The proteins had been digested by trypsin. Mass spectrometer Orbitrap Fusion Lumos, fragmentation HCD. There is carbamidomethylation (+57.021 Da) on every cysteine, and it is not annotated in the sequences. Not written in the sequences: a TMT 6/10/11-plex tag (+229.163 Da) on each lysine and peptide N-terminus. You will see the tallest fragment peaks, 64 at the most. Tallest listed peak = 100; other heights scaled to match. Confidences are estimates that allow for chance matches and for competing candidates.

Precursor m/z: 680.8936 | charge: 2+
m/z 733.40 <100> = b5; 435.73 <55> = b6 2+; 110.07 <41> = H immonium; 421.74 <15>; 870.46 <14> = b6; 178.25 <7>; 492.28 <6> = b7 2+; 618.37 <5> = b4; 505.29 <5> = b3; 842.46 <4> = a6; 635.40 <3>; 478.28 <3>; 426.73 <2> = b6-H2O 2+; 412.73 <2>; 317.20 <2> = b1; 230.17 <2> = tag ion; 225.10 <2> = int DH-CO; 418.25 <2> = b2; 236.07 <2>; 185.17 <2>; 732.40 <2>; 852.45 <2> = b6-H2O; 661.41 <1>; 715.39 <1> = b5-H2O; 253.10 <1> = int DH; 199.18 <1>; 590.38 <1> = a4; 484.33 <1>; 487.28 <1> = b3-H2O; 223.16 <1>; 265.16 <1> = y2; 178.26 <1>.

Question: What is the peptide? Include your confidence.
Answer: STSLDHIIVF
Confidence in the match: secure
Competing matches: none in contention

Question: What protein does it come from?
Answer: Ig domain protein group 2 domain protein (Dhaf_4728, B8FYX1), residues 300 to 309.